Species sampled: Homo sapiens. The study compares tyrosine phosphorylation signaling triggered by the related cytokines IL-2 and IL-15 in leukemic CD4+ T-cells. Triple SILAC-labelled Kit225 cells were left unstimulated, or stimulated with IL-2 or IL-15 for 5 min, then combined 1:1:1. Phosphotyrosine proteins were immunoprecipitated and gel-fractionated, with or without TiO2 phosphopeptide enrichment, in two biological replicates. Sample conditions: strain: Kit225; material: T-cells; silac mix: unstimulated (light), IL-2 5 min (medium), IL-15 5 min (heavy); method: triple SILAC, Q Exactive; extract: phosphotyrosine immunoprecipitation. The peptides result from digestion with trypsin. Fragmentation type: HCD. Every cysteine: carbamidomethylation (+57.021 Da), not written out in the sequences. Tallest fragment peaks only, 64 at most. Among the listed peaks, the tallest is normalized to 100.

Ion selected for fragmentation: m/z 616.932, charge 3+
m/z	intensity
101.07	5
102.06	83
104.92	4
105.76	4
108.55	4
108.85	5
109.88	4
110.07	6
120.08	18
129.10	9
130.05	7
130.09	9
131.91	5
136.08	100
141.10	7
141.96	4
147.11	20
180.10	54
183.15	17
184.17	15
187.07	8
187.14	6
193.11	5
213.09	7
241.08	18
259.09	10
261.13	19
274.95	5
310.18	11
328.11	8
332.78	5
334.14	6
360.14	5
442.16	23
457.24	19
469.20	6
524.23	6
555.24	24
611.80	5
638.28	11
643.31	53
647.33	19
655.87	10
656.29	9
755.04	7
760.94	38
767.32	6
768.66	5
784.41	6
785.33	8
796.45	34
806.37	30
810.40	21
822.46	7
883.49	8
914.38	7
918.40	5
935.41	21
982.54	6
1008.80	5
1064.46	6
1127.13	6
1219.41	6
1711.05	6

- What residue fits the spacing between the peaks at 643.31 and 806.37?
  A difference of 163.06 is observed; it matches tyrosine (Y), residue mass 163.06.

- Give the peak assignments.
  Imm-Y 136.08, Imm-E 102.06, y5 643.31, y6 806.37, b5 555.24, b4 442.16, y7 935.41, y1 147.11, y3 457.24, Imm-F 120.08, int Q(deam)E-H2O 241.08, y2 310.18, b6-H2O 638.28, int Q(deam)E 259.09, b6 656.29, y1-H2O 129.10, y1-NH3 130.09, int PDD 328.11, int GE 187.07, b7 785.33, int PD 213.09, b8 914.38, int GEF 334.14, y8 1064.46, b7-H2O 767.32, int TQ(deam)E 360.14

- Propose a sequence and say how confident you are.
  NPDDITQ(deam)EEYGEFYK
Probability: 98%
Next best: -